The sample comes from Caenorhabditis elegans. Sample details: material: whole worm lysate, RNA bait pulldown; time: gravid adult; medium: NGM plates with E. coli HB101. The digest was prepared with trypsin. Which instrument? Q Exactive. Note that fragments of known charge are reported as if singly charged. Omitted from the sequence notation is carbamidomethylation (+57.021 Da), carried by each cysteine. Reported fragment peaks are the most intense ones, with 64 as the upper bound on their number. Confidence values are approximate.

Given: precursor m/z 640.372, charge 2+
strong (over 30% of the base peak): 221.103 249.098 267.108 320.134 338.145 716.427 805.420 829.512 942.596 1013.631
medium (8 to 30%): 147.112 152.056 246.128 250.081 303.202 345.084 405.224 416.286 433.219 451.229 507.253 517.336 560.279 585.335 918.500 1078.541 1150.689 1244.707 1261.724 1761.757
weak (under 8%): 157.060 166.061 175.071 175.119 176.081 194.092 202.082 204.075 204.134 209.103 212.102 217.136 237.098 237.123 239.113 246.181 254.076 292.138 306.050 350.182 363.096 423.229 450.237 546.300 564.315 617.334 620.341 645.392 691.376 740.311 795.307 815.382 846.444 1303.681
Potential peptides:
1. EHALLAQTLGVK	0.99
Cleavages seen: 11 of 11
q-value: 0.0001
Source protein: Elongation factor 1-alpha (eef-1A.1, P53013)
Protein positions: 135-146
Protein's organism: Caenorhabditis elegans
Neutral mass: 1278.729 Da
Residues whose order the peaks leave open: none
What each peak is: 147.11: y1+; 209.10: int(HA); 239.11: a2+; 246.18: y2+; 249.10: b2-H2O+; 267.11: b2+; 303.20: y3+; 320.13: b3-H2O+; 338.15: b3+; 416.29: y4+; 433.22: b4-H2O+; 451.23: b4+; 517.34: y5+; 546.30: b5-H2O+; 564.32: b5+; 617.33: b6-H2O+; 645.39: y6+; 716.43: y7+; 829.51: y8+; 846.44: b8-H2O+; 942.60: y9+; 1013.63: y10+; 1150.69: y11+